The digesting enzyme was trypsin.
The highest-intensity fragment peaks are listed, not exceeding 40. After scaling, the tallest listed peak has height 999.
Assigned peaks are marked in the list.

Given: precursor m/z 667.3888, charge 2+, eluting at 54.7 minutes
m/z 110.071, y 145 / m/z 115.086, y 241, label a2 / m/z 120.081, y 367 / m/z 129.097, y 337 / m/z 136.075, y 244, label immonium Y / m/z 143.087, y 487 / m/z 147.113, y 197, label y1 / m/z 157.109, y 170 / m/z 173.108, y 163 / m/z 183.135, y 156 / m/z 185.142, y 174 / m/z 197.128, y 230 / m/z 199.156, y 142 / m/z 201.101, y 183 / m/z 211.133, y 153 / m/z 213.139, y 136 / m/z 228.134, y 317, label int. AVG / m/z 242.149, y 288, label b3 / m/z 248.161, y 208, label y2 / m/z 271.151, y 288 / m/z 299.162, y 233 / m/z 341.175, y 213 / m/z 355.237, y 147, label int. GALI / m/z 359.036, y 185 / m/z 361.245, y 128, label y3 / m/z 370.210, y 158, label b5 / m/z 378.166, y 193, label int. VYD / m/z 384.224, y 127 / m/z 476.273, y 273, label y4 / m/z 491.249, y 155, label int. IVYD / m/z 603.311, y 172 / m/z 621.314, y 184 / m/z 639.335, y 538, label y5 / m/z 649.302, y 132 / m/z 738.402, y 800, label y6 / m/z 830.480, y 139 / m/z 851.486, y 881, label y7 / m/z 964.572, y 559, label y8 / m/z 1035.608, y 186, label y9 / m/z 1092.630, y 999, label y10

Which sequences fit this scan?
AAVGALIVYDITK (near certain)

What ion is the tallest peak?
m/z 1092.630, ion y10, the last 10 residues (GALIVYDITK), charge 1+.

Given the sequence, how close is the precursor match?
The error is -1.7 ppm, given a calculated m/z of 667.3899.

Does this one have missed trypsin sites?
None were missed.

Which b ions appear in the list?
b3 and b5.